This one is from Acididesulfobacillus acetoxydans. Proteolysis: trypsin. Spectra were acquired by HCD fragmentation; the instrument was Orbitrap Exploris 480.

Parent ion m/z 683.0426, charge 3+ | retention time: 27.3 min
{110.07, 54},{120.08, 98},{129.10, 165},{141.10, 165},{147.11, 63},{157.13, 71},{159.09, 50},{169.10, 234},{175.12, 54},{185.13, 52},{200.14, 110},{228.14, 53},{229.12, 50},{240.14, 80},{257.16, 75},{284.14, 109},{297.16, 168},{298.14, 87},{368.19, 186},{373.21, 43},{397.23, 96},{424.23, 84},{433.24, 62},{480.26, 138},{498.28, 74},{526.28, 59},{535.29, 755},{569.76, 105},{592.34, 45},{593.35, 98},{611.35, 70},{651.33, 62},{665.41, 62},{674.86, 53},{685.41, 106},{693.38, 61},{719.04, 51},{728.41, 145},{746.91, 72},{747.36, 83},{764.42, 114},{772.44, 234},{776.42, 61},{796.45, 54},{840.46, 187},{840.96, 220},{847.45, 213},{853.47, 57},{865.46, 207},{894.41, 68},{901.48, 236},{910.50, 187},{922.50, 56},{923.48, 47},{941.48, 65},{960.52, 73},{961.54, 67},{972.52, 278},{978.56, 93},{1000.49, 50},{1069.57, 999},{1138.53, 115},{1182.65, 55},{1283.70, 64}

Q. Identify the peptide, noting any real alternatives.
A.
  APAQPWLTIPAESGVRPEK (very high, 98%)

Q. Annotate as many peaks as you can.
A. 147.11: y_1; 373.21: y_3; 685.41: y_6; 772.44: y_7; 901.48: y_8; 972.52: y_9; 1069.57: y_10; 535.29: y_10++; 1182.65: y_11; 1283.70: y_12; 840.46: y_15++; 169.10: b_2; 240.14: b_3; 368.19: b_4; 651.33: b_6; 764.42: b_7; 865.46: b_8; 978.56: b_9; 129.10: y_1-H2O; 611.35: y_5-NH3; 526.28: y_10-H2O++; 847.45: b_8-H2O; 141.10: a_2; 284.14: internal PW; 297.16: internal PAQ; 298.14: internal PAE; 397.23: internal PWL; 693.38: internal PAQPWL; 159.09: immonium W; 840.96: y_15++ isotope

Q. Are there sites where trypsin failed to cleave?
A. Count: 0.

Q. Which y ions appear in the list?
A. y1, y3, y6, y7, y8, y9, y10, y11, y12 and y15.

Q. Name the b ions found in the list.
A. b2, b3, b4, b6, b7, b8 and b9.